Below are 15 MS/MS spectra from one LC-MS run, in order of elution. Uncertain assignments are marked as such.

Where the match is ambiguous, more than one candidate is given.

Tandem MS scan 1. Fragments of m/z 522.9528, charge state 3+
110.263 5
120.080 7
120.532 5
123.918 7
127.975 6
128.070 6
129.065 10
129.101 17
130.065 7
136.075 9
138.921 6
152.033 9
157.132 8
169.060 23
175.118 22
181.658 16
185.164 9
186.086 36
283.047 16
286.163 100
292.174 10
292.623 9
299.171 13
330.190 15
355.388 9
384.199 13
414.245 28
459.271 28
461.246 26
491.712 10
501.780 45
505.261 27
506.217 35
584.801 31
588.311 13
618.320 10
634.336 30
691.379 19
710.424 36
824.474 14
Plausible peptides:
1) GQIVSEQNPAKPAAR picked at isotope +1 [very strong, 99%]
Molecular formula: C66H112N22O22
Matched intensity: 31%
Backbone bonds with an ion: 7 of 14
Species: Mycobacterium tuberculosis
Marked peaks: y1 175.118 | y4 414.245 | y7 710.424 | y8 824.474 | y11++ 584.801 | y12++ 634.336 | b2 186.086 | b3 299.171 | b2-NH3 169.060

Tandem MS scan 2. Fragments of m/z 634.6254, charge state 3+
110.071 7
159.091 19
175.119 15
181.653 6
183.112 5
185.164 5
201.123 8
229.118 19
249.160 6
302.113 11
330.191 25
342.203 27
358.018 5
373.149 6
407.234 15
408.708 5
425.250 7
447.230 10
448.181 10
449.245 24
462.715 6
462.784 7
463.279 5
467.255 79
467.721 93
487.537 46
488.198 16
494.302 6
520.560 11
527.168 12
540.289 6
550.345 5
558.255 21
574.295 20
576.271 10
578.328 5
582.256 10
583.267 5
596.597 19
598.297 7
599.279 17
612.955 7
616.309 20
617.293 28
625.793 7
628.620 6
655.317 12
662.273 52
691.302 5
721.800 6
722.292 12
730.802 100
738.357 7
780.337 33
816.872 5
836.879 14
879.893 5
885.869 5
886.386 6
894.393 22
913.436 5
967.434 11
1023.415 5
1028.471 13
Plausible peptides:
1) IDLVHC(+57.02)NDSRDEAGSGR picked at isotope +1 [very strong, 99%]
Molecular formula: C74H121N27O30S
Matched intensity: 52%
Backbone bonds with an ion: 11 of 16
Species: Mycobacterium tuberculosis
Marked peaks: y1 175.119 | y5 447.230 | y6 576.271 | y7 691.302 | y9++ 467.721 | y11++ 582.256 | y12++ 662.273 | y13++ 730.802 | y14++ 780.337 | y14+++ 520.560 | y15++ 836.879 | y15+++ 558.255 | y16++ 894.393 | y16+++ 596.597 | b2 229.118 | b3 342.203 | b5 578.328 | b6 738.357 | b8 967.434 | y13-H2O++ 721.800 | y13-NH3++ 722.292 | a2 201.123 | parent-NH3+++ 628.620 | HC(+57.02)ND internal 527.168 | imm(H) 110.071

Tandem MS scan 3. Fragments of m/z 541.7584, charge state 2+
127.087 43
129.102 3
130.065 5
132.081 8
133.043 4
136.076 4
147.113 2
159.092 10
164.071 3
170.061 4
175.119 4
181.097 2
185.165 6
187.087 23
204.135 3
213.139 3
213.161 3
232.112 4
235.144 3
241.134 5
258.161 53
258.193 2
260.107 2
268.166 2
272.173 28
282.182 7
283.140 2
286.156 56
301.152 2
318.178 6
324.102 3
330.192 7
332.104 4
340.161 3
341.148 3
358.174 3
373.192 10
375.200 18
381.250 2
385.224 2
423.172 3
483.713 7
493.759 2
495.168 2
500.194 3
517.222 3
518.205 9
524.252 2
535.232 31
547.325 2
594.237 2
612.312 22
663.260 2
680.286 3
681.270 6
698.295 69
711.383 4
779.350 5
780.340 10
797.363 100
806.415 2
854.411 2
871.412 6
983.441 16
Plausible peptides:
1) VWVYC(+57.02)GNGK [very strong, 99%]
Molecular formula: C49H71N13O13S
Precursor mass error: +0.7 ppm
Matched intensity: 64%
Backbone bonds with an ion: 8 of 8
Species: Mycobacterium tuberculosis
Marked peaks: y1 147.113 | y2 204.135 | y3 318.178 | y4 375.200 | y5 535.232 | y6 698.295 | y7 797.363 | y8 983.441 | b2 286.156 | b3 385.224 | y1-H2O 129.102 | y3-NH3 301.152 | y4-NH3 358.174 | y5-NH3 518.205 | y6-NH3 681.270 | y7-NH3 780.340 | y8-NH3++ 483.713 | a2 258.161 | YC(+57.02) internal 324.102 | C(+57.02)GN internal 332.104 | VYC(+57.02) internal 423.172 | YC(+57.02)GN internal 495.168 | imm(C(cam)) 133.043 | imm(Y) 136.076 | imm(W) 159.092

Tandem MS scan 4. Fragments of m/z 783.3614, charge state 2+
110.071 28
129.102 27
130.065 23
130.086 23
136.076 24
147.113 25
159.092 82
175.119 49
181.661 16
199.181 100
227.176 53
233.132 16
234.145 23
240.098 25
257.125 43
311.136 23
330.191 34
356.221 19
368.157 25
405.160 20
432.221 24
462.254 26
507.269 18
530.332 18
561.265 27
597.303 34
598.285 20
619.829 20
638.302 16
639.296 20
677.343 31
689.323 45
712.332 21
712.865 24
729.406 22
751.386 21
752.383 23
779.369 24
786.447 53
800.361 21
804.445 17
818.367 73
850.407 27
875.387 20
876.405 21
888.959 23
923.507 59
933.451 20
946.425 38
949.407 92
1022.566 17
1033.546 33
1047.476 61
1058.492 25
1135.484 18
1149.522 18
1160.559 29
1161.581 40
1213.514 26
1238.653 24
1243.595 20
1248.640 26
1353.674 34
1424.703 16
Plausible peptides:
1) WAM(+15.99)LTAYDYSTAR picked at isotope +1 [strong, 95%]
Molecular formula: C70H101N17O22S
Matched intensity: 20%
Backbone bonds with an ion: 7 of 12
Species: Mycobacterium tuberculosis
Marked peaks: y1 175.119 | y5 597.303 | y6 712.332 | y7 875.387 | y8 946.425 | y9 1047.476 | y10 1160.559 | b3 405.160 | y11-CH4SO 1243.595 | imm(Y) 136.076 | imm(W) 159.092

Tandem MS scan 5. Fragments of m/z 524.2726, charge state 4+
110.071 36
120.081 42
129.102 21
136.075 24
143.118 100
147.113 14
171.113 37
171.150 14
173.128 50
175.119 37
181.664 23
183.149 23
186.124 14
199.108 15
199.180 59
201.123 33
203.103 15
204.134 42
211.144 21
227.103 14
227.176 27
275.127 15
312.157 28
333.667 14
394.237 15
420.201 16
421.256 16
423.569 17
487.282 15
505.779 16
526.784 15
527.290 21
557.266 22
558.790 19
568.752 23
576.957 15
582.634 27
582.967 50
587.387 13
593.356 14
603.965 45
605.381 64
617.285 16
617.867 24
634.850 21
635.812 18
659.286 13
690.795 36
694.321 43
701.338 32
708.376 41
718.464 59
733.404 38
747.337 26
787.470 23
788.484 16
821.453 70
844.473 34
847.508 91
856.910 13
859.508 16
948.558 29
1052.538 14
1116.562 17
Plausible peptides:
1) AVIPANHHHPESEPM(+15.99)IIGK picked at isotope +1 [moderate, 75%]
Marked peaks: y1 147.113 | y2 204.134 | y10 1116.562 | y10++ 558.790 | y15++ 856.910 | y16+++ 603.965 | b2 171.113 | y1-H2O 129.102 | y2-H2O 186.124 | y10-CH4SO++ 526.784 | b13-H2O++ 701.338 | a2 143.118 | imm(H) 110.071 | y10-CH4SO++ isotope 527.290

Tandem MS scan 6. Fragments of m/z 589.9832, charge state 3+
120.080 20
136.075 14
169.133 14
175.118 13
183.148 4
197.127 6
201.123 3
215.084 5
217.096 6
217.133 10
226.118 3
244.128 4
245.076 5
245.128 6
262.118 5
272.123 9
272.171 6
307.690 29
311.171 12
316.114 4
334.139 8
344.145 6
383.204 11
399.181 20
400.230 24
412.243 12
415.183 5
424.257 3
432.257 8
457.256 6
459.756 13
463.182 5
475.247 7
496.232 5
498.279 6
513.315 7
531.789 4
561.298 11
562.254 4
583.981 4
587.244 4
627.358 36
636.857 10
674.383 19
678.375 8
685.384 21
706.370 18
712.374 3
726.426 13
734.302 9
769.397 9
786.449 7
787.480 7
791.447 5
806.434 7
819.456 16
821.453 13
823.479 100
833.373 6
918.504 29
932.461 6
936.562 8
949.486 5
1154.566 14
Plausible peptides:
1) C(+39.99)VRPPILYGDVSRPR [moderate, 70%]
Marked peaks: y1 175.118 | y2 272.171 | y5++ 307.690 | y8 949.486 | y8++ 475.247 | y9++ 531.789 | y11++ 636.857 | y12++ 685.384 | y12+++ 457.256 | b3 399.181 | b4 496.232 | b6 706.370 | b7 819.456 | b10 1154.566 | y4-NH3 498.279 | y6-NH3 712.374 | y7-NH3 769.397 | y8-NH3 932.461 | a2 215.084 | a6 678.375 | parent-H2O+++ 583.981 | GDV internal 272.123 | imm(Y) 136.075

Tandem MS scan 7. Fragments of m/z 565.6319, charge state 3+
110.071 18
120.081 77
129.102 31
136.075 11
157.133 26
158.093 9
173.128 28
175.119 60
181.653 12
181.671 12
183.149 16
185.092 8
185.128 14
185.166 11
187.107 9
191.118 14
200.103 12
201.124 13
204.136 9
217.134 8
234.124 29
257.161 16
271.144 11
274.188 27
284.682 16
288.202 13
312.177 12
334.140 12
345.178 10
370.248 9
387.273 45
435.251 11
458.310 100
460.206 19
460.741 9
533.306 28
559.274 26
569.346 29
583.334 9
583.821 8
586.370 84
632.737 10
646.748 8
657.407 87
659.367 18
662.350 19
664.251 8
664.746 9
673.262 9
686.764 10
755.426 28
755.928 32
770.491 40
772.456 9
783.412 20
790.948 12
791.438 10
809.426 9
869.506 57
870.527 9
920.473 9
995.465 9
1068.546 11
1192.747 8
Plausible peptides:
1) TVVANLTDAFEGSTIR picked at isotope +1 [strong, 90%]
Molecular formula: C73H120N20O26
Matched intensity: 19%
Backbone bonds with an ion: 7 of 15
Species: Mycobacterium tuberculosis
Marked peaks: y1 175.119 | y2 288.202 | y5 533.306 | y6 662.350 | y7 809.426 | y9 995.465 | b2 201.124 | y1-NH3 158.093 | a2 173.128 | imm(F) 120.081

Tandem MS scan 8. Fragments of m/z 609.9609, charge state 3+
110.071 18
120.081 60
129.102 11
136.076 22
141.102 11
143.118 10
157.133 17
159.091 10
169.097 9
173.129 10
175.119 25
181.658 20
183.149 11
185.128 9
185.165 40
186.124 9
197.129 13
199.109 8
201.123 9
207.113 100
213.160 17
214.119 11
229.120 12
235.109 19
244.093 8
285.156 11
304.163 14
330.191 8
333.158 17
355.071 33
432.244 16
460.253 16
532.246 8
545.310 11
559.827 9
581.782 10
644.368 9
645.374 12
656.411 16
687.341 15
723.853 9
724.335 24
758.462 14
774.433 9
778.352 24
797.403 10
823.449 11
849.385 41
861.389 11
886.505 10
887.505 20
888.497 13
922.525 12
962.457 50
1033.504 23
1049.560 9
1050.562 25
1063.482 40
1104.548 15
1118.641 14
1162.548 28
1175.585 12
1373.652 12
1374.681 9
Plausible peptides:
1) SFFANVVTTHTW(+3.99)EER [strong, 85%]
Molecular formula: C82H118N22O26
Precursor mass error: +1.2 ppm
Matched intensity: 37%
Backbone bonds with an ion: 8 of 14
Species: Mycobacterium tuberculosis
Marked peaks: y1 175.119 | y2 304.163 | y5 724.335 | y6 861.389 | y8 1063.482 | y8++ 532.246 | y9 1162.548 | y9++ 581.782 | y12++ 723.853 | b2 235.109 | b10 1104.548 | a2 207.113 | ANV internal 285.156 | FAN internal 333.158 | imm(H) 110.071 | imm(F) 120.081 | imm(W) 159.091

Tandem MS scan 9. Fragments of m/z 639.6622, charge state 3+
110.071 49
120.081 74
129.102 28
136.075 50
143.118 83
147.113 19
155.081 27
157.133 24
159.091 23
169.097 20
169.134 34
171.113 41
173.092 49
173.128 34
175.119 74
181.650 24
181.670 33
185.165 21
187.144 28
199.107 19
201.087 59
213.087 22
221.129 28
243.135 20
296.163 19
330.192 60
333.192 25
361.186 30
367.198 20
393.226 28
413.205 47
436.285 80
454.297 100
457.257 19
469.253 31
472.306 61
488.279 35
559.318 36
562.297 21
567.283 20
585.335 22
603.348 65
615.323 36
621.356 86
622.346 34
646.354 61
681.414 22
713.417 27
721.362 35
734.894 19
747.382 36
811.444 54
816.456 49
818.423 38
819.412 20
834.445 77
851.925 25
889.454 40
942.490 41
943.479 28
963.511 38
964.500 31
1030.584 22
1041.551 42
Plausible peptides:
1) AESIQHTWFGLSALAER picked at isotope +1 [strong, 90%]
Molecular formula: C86H130N24O26
Matched intensity: 22%
Backbone bonds with an ion: 7 of 16
Species: Mycobacterium tuberculosis
Marked peaks: y1 175.119 | y4 488.279 | y5 559.318 | y6 646.354 | y8 816.456 | y9 963.511 | b2 201.087 | a2 173.092 | imm(H) 110.071 | imm(F) 120.081 | imm(W) 159.091

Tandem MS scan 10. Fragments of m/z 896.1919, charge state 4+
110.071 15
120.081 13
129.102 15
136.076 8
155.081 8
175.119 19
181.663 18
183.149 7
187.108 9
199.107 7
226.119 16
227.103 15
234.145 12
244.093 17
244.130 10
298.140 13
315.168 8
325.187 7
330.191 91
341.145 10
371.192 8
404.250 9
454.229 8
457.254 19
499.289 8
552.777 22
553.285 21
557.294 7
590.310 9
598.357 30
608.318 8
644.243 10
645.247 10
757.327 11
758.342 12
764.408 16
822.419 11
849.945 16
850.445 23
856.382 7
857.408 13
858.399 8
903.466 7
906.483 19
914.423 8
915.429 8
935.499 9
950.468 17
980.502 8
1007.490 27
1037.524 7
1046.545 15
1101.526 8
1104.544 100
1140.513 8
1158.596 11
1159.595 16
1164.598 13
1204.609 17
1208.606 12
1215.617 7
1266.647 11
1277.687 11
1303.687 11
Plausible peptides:
1) AALDKVPALNPHQIDDLMM(+15.99)GC(+57.02)GLPGGESGFNIAR picked at isotope +1 [weak, 45%]
2) AALDKVPALNPHQIDDLM(+15.99)MGC(+57.02)GLPGGESGFNIAR picked at isotope +1 [weak, 40%]
The site of the modification is ambiguous.
Species: Mycobacterium tuberculosis
Marked peaks (best match): y1 175.119 | y7 764.408 | y9 950.468 | y10 1007.490 | y11 1104.544 | y11++ 552.777 | b4 371.192 | b5 499.289 | b6 598.357 | b16++ 849.945 | b17++ 906.483 | GGE internal 244.093 | LNP internal 325.187 | PGGE internal 341.145 | imm(H) 110.071 | imm(F) 120.081 | b16++ isotope 850.445

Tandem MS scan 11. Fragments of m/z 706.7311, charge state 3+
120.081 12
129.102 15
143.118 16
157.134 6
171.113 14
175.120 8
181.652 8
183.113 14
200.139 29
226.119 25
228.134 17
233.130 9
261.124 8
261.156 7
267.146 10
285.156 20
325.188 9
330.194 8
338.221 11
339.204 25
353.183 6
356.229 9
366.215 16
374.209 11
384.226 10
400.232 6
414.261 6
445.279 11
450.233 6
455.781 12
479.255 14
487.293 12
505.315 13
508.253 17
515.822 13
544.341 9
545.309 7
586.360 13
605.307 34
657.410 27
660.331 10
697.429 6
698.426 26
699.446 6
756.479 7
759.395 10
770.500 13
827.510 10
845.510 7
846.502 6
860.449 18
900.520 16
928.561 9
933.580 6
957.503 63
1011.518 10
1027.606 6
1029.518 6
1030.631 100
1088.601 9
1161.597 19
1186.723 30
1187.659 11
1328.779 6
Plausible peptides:
1) RLIPLYATVETALAPPPSAH picked at isotope +1 [strong, 90%]
Molecular formula: C98H157N25O27
Matched intensity: 11%
Backbone bonds with an ion: 5 of 19
Species: Mycobacterium tuberculosis
Marked peaks: y5 508.253 | y6 605.307 | b6 756.479 | b7 827.510 | b7++ 414.261 | b8 928.561 | b8-H2O++ 455.781 | b9-H2O++ 505.315

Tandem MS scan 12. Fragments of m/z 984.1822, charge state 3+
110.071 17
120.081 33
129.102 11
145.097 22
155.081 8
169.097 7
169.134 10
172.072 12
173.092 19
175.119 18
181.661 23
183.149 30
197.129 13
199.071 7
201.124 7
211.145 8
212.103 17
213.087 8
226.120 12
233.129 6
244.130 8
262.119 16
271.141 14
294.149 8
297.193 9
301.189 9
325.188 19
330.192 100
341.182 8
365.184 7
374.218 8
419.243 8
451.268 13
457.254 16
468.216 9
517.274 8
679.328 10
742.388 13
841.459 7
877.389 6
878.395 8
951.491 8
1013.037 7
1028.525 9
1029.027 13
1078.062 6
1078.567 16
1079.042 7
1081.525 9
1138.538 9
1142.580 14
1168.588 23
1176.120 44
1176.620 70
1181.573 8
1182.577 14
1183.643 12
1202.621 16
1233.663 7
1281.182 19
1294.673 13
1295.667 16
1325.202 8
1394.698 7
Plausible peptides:
1) TAESPIPVVSTAFRPIDANELAHNPFR picked at isotope +1 [strong, 90%]
Molecular formula: C132H205N37O40
Matched intensity: 35%
Backbone bonds with an ion: 8 of 26
Species: Mycobacterium tuberculosis
Marked peaks: y1 175.119 | y3 419.243 | y10 1168.588 | y18++ 1028.525 | y19++ 1078.062 | y21++ 1176.120 | y23++ 1281.182 | b2 173.092 | b2-H2O 155.081 | b5-H2O 468.216 | a2 145.097 | imm(H) 110.071 | imm(F) 120.081 | y18++ isotope 1029.027 | y19++ isotope 1078.567 | y21++ isotope 1176.620

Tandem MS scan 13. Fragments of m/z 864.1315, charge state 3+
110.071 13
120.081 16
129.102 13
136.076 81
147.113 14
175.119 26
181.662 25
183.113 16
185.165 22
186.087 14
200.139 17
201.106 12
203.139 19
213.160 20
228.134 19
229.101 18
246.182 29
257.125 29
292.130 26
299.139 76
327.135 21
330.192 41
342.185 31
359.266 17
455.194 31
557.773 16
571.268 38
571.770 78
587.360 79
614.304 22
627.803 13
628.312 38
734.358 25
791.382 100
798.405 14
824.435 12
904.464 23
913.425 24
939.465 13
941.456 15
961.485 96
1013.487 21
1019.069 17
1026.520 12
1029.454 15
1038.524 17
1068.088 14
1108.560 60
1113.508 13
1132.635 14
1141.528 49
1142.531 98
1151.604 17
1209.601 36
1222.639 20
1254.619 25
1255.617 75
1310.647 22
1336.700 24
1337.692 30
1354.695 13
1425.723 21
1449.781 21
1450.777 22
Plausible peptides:
1) YYQVLNALVDRPEALAADPMLVK picked at isotope +1 [moderate, 80%]
Marked peaks: y1 147.113 | y2 246.182 | y3 359.266 | y5 587.360 | b2 327.135 | b3 455.194 | y1-H2O 129.102 | a2 299.139 | imm(Y) 136.076

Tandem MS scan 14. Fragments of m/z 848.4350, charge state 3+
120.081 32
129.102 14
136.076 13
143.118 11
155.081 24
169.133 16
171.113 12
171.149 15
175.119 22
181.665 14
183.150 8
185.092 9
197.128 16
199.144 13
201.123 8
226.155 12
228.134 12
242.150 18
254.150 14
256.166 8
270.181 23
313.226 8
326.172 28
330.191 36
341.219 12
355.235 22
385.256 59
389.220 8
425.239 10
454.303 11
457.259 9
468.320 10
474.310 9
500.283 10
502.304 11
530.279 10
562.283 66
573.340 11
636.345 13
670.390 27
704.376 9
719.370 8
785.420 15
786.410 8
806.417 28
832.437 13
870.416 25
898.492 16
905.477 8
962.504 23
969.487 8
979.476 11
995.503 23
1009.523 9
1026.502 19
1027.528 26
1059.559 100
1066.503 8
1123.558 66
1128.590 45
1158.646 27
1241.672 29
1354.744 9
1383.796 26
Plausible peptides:
1) AGLFLAMQYPVEVPGVSM(+15.99)SNFLR picked at isotope +1 [very strong, 99%]
Molecular formula: C116H180N28O32S2
Matched intensity: 47%
Backbone bonds with an ion: 13 of 22
Species: Mycobacterium tuberculosis
Marked peaks: y1 175.119 | y5 636.345 | y7 870.416 | y8 969.487 | y9 1026.502 | y10 1123.558 | y10++ 562.283 | b3 242.150 | b4 389.220 | b5 502.304 | b6 573.340 | b7 704.376 | b8 832.437 | b9 995.503 | y7-CH4SO 806.417 | y9-CH4SO 962.504 | y10-CH4SO 1059.559 | y10-CH4SO++ 530.279 | a5 474.310 | VPG internal 254.150 | PVE internal 326.172 | PVEV internal 425.239 | imm(F) 120.081 | imm(Y) 136.076

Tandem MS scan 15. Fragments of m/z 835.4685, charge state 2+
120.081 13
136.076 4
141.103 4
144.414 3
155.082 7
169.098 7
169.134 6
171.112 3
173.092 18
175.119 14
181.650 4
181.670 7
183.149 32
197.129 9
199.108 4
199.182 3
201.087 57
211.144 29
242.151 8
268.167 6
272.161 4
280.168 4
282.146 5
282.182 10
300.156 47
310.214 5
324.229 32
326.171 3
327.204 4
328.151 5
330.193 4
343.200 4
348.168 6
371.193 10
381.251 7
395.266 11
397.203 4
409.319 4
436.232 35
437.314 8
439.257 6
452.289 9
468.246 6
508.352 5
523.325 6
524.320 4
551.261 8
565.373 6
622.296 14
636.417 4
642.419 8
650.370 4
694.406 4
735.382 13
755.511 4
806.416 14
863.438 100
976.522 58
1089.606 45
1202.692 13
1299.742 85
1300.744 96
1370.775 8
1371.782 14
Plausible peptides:
1) AEVAPILLGAIADAW(+3.99)R [strong, 90%]
Molecular formula: C76H124N20O22
Precursor mass error: +1.5 ppm
Matched intensity: 84%
Backbone bonds with an ion: 13 of 15
Species: Mycobacterium tuberculosis
Marked peaks: y1 175.119 | y3 436.232 | y4 551.261 | y5 622.296 | y6 735.382 | y7 806.416 | y8 863.438 | y9 976.522 | y10 1089.606 | y11 1202.692 | y12 1299.742 | y12++ 650.370 | y13 1370.775 | b2 201.087 | b3 300.156 | b4 371.193 | b5 468.246 | y2-NH3 348.168 | b3-H2O 282.146 | a2 173.092 | a3 272.161 | a4 343.200 | AP-CO internal 141.103 | AP internal 169.098 | VA internal 171.112 | PI-CO internal 183.149 | PI internal 211.144 | LGA internal 242.151 | VAP internal 268.167 | API internal 282.182 | PIL internal 324.229 | VAPI internal 381.251 | APIL internal 395.266 | PILL internal 437.314 | PILLGA internal 565.373 | y12 isotope 1300.744

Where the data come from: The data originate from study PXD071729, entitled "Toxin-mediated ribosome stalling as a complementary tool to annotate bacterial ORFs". The biological source of the sample is Mycobacterium tuberculosis H37Rv. Digestion: trypsin. Recorded on Orbitrap Eclipse.